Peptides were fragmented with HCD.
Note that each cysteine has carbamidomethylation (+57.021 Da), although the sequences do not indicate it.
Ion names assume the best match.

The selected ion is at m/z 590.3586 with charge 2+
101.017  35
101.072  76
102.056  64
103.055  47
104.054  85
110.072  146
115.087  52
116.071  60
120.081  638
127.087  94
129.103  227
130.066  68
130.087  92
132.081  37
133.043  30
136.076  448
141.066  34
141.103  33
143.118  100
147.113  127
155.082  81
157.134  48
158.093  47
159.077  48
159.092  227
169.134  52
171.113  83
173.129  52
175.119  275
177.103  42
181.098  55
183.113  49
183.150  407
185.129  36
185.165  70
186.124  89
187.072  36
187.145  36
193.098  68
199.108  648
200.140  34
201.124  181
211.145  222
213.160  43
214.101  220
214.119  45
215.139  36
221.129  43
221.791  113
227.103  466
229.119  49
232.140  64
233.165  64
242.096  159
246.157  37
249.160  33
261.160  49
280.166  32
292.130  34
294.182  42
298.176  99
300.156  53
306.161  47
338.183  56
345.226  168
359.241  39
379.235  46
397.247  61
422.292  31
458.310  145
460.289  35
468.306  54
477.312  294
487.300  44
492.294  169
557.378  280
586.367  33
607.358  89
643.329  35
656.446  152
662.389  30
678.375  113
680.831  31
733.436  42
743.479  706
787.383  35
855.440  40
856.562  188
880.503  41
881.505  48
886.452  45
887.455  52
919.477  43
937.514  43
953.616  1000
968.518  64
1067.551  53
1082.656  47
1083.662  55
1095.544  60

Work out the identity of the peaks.
102.056 -> imm. E, 158.093 -> y1-NH3, 175.119 -> y1, 199.108 -> a2, 227.103 -> b2, 232.140 -> y2, 280.166 -> int PLS-H2O, 298.176 -> int PLS, 345.226 -> y3, 397.247 -> int PLSV, 458.310 -> y4, 468.306 -> y9-H2O 2+, 477.312 -> y9 2+, 557.378 -> y5, 656.446 -> y6, 743.479 -> y7, 856.562 -> y8, 953.616 -> y9, 1082.656 -> y10, 1083.662 -> y10 13C

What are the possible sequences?
PEPLSVVLLGR
P(correct): 99%
Alternatives: n/a